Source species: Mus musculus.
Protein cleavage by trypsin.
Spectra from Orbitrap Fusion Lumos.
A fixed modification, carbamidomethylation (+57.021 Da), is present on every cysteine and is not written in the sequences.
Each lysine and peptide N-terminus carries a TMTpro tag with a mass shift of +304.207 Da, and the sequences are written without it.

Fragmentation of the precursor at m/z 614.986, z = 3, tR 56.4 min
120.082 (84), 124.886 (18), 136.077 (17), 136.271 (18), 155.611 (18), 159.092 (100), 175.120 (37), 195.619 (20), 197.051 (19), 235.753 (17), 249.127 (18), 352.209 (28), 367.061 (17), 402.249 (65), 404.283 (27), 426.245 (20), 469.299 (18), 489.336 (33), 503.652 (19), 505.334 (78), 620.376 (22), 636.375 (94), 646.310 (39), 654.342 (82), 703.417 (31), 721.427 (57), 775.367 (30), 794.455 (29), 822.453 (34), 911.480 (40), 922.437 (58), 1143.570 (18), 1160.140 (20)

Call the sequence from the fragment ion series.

The precursor ion (m/z 614.986, charge 3+) has a neutral mass of 1841.936 Da.

Starting from water plus a proton (19.018), the y series reads from the C-terminus:
y1 175.120: +156.102 = R
y? 402.249: +227.129 = maybe A + R, or L/I + N, or Q + V; order not shown
y? 646.310: +244.061 = maybe D + E; order not shown
y? 775.367: +129.057 = E
y? 922.437: +147.070 = F
Between the last y ion and the whole peptide (MH+): 920.51 = residues left unassigned

b fragments, read from the N-terminus, starting with one proton (1.007):
b1 404.283: +403.276 = V with the terminal +304.21
b2 505.334: +101.051 = T
b3 636.375: +131.041 = M
b4 822.453: +186.078 = W

The complement of y 922.437 lies 99.06 from b 822.453: V

From these steps alone: VTMWVFE<244.061><227.129>R.

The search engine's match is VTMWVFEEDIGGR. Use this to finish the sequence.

- ED: calculated 244.070, observed 244.061
- IGG: calculated 227.127, observed 227.129
Its calculated mass is 1841.931 Da, and the precursor gives 1841.936.

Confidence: 99%
Peaks accounted for: {"y1": 175.120, "y4": 402.249, "y6": 646.310, "y7": 775.367, "y8": 922.437, "b1": 404.283, "b2": 505.334, "b3": 636.375, "b4": 822.453, "a4": 794.455, "Imm-F": 120.082, "Imm-W": 159.092}
Likely also present: AIMTLVSGIPMGPPR, 3+, precursor 615.36. Ions: b2 489.336, b3 620.376, y6 654.342, b4 721.427, y9 911.480